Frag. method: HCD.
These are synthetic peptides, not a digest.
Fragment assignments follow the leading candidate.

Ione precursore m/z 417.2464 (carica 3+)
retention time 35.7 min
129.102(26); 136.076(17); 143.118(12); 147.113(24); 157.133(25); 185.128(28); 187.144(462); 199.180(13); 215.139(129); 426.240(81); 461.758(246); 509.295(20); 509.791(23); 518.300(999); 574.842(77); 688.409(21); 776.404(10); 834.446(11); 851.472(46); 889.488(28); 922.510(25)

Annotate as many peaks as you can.
147.113: y1 +K; 688.409: y6; 851.472: y7 +Y; 426.240: y7^2; 922.510: y8 +A; 461.758: y8^2; 518.300: y9^2 +L; 574.842: y10^2 +L; 215.139: b2 +TL; 129.102: y1-H2O; 834.446: y7-NH3; 509.295: y9-H2O^2; 509.791: y9-NH3^2; 187.144: a2; 157.133: int(LA-CO); 185.128: int(LA); 136.076: imm. Y

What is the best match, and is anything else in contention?
1) TLLAYLRGSQK, 99%

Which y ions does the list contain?
y1, y6, y7, y8, y9 and y10.

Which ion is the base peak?
The ion observed at m/z 518.300 is y9^2. It represents the last 9 residues (LAYLRGSQK), charge 2+.

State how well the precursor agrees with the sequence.
Calculation gives m/z 417.2470, hence an error of -1.3 ppm.